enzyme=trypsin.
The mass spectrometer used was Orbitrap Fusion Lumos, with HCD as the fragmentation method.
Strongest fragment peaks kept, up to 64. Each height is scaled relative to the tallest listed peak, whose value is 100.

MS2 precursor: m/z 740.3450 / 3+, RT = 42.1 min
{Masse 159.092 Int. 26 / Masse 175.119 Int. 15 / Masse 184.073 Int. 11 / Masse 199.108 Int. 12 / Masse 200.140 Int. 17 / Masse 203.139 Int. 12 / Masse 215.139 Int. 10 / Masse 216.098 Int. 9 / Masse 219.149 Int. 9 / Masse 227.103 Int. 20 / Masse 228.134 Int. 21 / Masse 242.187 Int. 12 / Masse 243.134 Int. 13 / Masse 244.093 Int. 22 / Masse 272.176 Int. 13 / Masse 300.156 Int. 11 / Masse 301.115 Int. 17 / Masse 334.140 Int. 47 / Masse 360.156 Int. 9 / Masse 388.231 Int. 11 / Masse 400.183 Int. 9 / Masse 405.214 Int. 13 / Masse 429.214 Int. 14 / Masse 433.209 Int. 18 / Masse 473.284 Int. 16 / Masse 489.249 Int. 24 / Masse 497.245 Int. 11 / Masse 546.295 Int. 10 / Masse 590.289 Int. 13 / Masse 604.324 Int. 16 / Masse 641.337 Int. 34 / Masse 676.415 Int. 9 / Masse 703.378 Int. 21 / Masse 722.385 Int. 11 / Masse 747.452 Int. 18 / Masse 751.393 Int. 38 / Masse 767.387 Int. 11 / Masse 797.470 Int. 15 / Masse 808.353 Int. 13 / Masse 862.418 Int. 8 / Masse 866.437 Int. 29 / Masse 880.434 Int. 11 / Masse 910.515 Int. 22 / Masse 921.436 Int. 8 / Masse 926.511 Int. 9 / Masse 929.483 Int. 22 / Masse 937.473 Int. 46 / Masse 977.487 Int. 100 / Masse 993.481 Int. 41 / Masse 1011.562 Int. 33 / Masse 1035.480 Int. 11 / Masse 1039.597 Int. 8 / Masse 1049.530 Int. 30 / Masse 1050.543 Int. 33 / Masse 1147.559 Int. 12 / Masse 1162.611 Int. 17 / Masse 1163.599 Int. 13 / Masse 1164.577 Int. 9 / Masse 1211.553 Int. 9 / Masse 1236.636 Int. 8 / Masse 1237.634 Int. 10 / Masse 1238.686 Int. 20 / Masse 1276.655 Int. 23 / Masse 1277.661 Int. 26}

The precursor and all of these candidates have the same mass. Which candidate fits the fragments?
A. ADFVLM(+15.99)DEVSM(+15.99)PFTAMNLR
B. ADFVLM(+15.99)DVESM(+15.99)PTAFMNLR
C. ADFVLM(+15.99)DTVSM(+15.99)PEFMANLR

Select C (ADFVLM(+15.99)DTVSM(+15.99)PEFMANLR).

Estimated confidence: 99%
Marked peaks:
175.119,y1
334.140,b3
405.214,a4
433.209,b4
473.284,y4
489.249,y8(2+)
546.295,b5
604.324,y5
751.393,y6
808.353,b7
862.418,y7-H2O
880.434,y7
977.487,y8
1147.559,y10-CH4SO
1211.553,y10